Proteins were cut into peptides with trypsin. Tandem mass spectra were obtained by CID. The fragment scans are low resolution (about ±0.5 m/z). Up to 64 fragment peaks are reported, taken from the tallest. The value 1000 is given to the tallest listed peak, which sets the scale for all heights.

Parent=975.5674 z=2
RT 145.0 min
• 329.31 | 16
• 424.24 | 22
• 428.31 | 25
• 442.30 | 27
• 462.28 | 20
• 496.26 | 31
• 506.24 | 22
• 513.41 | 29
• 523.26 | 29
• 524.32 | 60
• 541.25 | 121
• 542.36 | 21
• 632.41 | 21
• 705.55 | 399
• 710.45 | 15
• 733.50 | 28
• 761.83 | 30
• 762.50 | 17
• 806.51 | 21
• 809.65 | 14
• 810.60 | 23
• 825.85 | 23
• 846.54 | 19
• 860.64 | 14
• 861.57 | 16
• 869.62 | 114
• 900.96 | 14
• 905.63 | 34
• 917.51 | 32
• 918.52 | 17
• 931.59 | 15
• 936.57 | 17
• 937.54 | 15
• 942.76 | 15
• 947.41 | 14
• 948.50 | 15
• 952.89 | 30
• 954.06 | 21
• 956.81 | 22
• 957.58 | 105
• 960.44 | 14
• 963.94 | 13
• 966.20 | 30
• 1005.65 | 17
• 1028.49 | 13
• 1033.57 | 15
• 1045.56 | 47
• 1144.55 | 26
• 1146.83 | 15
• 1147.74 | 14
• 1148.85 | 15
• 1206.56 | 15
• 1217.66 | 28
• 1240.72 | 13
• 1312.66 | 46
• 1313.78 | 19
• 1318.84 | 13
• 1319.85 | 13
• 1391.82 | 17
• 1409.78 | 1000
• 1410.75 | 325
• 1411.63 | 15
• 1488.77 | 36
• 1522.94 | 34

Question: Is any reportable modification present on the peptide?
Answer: Nope.

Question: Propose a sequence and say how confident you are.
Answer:
#1 LVSQLPPAVQALTGIDLSK (almost certain, 99%)

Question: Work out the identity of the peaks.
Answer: {"y14": 1409.78, "y14^2+": 705.55, "y14 13C": 1410.75, "b5": 541.25, "y17^2+": 869.62, "b5-17": 524.32, "y10": 1045.56, "y13": 1312.66, "b15": 1488.77, "b9": 905.63, "y15": 1522.94, "y9": 917.51, "y15^2+": 761.83, "a5": 513.41, "y7": 733.50, "b12": 1217.66, "y11": 1144.55, "b4": 428.31, "b5 13C": 542.36, "y6": 632.41, "b8": 806.51, "y13 13C": 1313.78, "y9 13C": 918.52}

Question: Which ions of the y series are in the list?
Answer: y6, y7, y9, y10, y11, y13, y14, y15 and y17.

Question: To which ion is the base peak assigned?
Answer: At m/z 1409.78 the ion is y14, which denotes the last 14 residues (PPAVQALTGIDLSK), charge 1+.

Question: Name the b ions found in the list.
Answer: b4, b5, b8, b9, b12 and b15.